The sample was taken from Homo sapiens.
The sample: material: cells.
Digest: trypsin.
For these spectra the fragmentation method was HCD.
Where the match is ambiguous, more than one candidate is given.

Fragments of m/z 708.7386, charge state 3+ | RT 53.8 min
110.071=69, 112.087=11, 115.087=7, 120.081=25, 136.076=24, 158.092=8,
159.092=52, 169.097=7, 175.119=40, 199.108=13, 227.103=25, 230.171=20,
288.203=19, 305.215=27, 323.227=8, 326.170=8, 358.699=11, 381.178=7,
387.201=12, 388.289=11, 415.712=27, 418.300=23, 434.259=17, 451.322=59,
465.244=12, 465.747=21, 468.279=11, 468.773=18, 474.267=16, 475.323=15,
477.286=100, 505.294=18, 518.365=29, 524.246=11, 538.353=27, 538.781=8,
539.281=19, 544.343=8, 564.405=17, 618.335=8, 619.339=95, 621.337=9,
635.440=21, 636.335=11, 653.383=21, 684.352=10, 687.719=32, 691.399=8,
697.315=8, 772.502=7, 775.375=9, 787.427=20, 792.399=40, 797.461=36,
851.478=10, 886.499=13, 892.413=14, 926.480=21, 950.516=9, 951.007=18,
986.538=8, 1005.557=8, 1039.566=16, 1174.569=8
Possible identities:
1) [TMTpro]-EAMHGVFLYHAIK[TMTpro] (99%)
Molecular formula: C87[13C]14H156N20[15N]4O23S
Monoisotopic mass: 2123.1847 Da
Precursor error: +4.4 ppm
Share of listed intensity explained: 27%
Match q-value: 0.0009
Protein match: Methionine synthase (MTR, Q99707)
Residues: 592-604
Protein's organism: Homo sapiens
Order not shown by the fragments: L8-Y9
Fragment ions:
Imm-H	110.071
Imm-F	120.081
Imm-Y	136.076
whole tag	305.215
b4^2+	387.201
b5^2+	415.712
b1	434.259
y1	451.322
b6^2+	465.244
b2	505.294
b7^2+	538.781
y2	564.405
y3	635.440
b3	636.335
y4	772.502